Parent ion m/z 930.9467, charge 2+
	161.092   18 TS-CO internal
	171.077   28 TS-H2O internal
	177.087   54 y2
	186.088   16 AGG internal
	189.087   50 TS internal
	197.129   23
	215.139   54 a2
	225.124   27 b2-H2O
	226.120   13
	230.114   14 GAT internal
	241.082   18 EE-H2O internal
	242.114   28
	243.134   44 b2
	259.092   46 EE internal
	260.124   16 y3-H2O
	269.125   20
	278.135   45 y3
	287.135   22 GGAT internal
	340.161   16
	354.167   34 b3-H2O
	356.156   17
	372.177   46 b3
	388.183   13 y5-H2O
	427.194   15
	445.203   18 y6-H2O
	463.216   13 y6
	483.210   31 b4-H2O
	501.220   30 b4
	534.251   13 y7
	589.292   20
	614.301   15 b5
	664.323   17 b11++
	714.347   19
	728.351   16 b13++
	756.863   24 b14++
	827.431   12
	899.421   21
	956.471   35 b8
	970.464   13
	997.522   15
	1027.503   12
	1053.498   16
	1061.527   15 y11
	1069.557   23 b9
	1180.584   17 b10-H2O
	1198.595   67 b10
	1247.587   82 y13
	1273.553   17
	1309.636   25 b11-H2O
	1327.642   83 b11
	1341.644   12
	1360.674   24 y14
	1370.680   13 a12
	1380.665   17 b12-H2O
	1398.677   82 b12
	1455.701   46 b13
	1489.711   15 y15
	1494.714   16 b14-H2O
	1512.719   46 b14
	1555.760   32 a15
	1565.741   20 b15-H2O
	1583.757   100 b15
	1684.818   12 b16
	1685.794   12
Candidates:
1. ELEELGERLEEAGGATSA - firm, 99%
Mods: none | Molecular formula: C76H125N21O33 | Calculated mass: 1859.8749 Da | Precursor error: +2.1 ppm | Matched intensity: 83% | Bonds covered: 14 of 17 | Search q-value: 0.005 | Precursor neutral mass: 1859.879 Da | Specificity: one end was not made by the enzyme | Order not fixed by the main ion series: E1-L2, G6-E7, S17-A18

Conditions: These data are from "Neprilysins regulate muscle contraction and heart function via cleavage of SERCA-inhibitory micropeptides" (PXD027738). Organism(s): Drosophila melanogaster. Recorded for this sample: material: third instar larvae; genotype: mef2-Gal4 > UAS-Nep4A::roGFP (muscle overexpression of GFP-tagged Nep4); treatment: bait: Nep4A::roGFP; extract: anti-GFP pull-down, on-bead tryptic digest. enzyme=trypsin. The instrument used was Q Exactive.